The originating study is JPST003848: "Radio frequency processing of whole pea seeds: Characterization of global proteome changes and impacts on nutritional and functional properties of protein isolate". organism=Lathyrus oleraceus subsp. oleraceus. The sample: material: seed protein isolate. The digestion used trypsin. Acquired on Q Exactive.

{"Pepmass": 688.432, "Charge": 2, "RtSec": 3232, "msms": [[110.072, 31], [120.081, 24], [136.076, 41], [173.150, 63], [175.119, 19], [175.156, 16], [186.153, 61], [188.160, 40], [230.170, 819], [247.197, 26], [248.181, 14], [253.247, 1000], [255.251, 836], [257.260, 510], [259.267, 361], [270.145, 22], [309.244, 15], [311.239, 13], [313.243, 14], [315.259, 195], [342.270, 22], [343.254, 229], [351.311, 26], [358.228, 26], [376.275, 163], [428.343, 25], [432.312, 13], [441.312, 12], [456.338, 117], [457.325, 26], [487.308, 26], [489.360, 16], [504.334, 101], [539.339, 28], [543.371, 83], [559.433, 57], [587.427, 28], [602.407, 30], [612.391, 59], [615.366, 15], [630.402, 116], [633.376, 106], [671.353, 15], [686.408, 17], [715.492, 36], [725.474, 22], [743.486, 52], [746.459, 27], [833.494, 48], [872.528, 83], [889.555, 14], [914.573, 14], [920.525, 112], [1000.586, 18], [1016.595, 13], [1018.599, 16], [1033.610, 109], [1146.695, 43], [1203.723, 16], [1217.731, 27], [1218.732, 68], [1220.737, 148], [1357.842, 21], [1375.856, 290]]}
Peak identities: 230.170 cleaved tag | 1375.856 precursor | 343.254 b1 | 315.259 a1 | 376.275 y1 | 456.338 b2 | 630.402 b4 | 920.525 y6 | 1033.610 y7 | 633.376 y3 | 504.334 y2 | 543.371 b3 | 872.528 b6 | 612.391 b4-H2O | 743.486 b5 | 833.494 y5 | 715.492 a5 | 602.407 a4 | 746.459 y4 | 487.308 y2-NH3 | 428.343 a2 | 725.474 b5-H2O | 1000.586 b7 | 615.366 y3-H2O
Rank 1: [+229.1629]-IISSIEQK[+229.1629] 70%; alternatively [+229.1629]-ILSSIEQK[+229.1629] 30%
The I/L forms fit the peaks equally well.